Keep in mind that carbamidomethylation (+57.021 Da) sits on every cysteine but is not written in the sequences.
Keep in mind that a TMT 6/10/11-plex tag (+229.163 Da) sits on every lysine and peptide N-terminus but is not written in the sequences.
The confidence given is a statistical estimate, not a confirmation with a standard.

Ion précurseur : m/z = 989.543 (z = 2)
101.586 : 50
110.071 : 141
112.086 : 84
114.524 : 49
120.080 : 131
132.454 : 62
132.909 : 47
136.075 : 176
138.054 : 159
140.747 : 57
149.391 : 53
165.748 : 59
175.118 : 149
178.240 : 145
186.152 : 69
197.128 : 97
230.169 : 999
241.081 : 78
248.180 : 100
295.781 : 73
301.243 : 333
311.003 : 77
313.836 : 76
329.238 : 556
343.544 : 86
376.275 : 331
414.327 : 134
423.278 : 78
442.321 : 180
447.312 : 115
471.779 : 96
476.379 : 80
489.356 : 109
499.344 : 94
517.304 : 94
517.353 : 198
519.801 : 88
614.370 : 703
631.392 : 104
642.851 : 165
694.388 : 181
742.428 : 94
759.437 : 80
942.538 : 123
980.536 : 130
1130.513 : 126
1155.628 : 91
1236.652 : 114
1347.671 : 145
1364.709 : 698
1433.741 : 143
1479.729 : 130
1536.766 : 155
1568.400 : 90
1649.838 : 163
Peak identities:
y1 +R 175.118
y6 694.388
y11 1236.652
y12 +Q 1364.709
y13 +N[Deamidated] 1479.729
y14 +G 1536.766
y15 +I 1649.838
b1 +V 329.238
b2 +I 442.321
b3 +G 499.344
b4 +N[Deamidated] 614.370
b5 +Q 742.428
b7 +SL 942.538
y12-17 1347.671
a1 301.243
a2 414.327
precursor-18^2+ 980.536
imm. R-17 112.086
imm. F 120.080
tag ion 230.169
Candidate: VIGN[Deamidated]QSLVNELAFTSR 99%
Explained intensity: 59% | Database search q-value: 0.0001

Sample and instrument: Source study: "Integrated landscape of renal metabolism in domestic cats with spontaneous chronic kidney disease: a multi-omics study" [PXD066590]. This sample is of Felis catus origin. Sample details: material: kidney cortex. enzyme=trypsin. Spectra from Orbitrap Fusion Lumos.